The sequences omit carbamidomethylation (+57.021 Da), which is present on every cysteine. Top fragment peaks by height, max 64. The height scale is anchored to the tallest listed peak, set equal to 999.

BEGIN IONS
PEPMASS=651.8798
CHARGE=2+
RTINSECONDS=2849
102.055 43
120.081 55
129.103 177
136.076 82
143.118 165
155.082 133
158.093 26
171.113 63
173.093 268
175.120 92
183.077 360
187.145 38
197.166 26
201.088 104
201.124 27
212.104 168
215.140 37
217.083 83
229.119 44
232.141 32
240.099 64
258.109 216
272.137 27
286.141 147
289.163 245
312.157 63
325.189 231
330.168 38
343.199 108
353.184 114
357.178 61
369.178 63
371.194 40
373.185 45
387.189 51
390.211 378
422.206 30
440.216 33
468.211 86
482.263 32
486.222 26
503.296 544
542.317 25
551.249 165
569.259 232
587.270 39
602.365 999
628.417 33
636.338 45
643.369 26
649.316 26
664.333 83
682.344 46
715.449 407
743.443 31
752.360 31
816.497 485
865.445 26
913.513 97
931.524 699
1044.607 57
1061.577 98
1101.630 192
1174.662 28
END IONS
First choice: KIGNFDIIIGGR (confidence 90%)
Modifications: none
Formula: C59H99N17O16
Error: -0.4 ppm
Bond coverage: 7 of 11
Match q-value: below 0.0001
Precursor neutral mass: 1301.745 Da
Order not fixed by the main ion series: G3-F5
Assignments: 120.081 (F immonium), 158.093 (y1-NH3), 175.120 (y1), 232.141 (y2), 272.137 (y3-NH3), 289.163 (y3), 628.417 (y6), 643.369 (parent-NH3²⁺), 743.443 (y7), 1061.577 (y10), 1174.662 (y11)
Probable second peptide in the scan: EAGLDTIVLTGGR/2 at m/z 651.36, with 201.088 (b2), 258.109 (b3), 371.194 (b4), 390.211 (y4), 486.222 (b5), 503.296 (y5), 587.270 (b6), 602.365 (y6), 715.449 (y7), 816.497 (y8), 931.524 (y9), 1044.607 (y10), 1101.630 (y11)

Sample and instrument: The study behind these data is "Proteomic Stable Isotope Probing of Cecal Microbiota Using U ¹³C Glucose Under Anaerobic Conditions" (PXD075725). Recorded for this sample: organism: mouse cecal microbiota; treatment: 100% U-13C glucose labelling; medium: deoxygenated M9 medium with 0.3 g/L sodium thioglycolate; setting: anaerobic incubation. Digestion protease: trypsin. Mass spectrometer: Orbitrap Fusion Lumos. Fragmentation method: HCD.